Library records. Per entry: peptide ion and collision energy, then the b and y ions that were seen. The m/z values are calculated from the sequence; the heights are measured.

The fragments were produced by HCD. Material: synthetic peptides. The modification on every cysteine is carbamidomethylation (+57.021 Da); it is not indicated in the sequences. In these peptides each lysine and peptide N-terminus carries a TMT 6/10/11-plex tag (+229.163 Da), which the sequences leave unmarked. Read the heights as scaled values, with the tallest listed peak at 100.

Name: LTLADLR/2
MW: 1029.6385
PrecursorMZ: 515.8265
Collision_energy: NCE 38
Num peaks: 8
175.12 16 y1
288.20 100 y2
343.25 8 b1
444.30 5 b2
557.39 3 b3
628.42 3 b4
688.40 1 y6
743.45 20 b5

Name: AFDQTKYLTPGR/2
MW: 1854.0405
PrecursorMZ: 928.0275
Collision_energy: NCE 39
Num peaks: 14
175.12 53 y1
301.21 61 b1
329.19 55 y3
430.24 15 y4
448.28 15 b2
543.32 10 y5
563.30 100 b3
575.34 19 b6^2
656.87 18 b7^2
691.36 22 b4
706.39 17 y6
792.41 17 b5
1149.67 9 b6
1292.75 23 y9

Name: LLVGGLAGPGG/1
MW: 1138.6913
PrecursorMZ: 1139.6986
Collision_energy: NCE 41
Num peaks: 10
230.11 13 y3
287.14 4 y4
343.25 100 b1
456.34 77 b2
555.41 23 b3
612.43 25 b4
669.45 46 b5
782.53 12 b6
853.57 5 b7
910.59 2 b8

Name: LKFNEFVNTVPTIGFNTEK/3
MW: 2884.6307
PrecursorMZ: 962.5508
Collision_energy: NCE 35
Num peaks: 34
343.25 4 b1
350.76 3 b2^2
376.28 27 y1
424.29 2 b3^2
481.32 7 b4^2
505.32 15 y2
519.30 1 y7^2
545.84 55 b5^2
606.37 21 y3
618.35 10 y9^2
619.37 80 b6^2
667.88 1 y10^2
668.91 67 b7^2
700.51 6 b2
720.41 25 y4
725.93 100 b8^2
776.45 51 b9^2
825.98 9 b10^2
847.58 4 b3
867.48 15 y5
924.50 53 y6
961.62 5 b4
1037.58 15 y7
1090.67 11 b5
1138.63 10 y8
1235.68 100 y9
1237.73 18 b6
1334.75 5 y10
1336.80 10 b7
1435.80 2 y11
1450.85 9 b8
1549.84 2 y12
1551.89 7 b9
1650.96 5 b10

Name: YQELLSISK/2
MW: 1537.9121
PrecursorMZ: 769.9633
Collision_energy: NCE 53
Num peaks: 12
376.28 18 y1
393.23 100 b1
445.30 2 y6^2
463.31 24 y2
521.29 77 b2
576.39 4 y3
650.33 82 b3
663.42 5 y4
763.42 21 b4
776.51 2 y5
876.50 4 b5
963.53 2 b6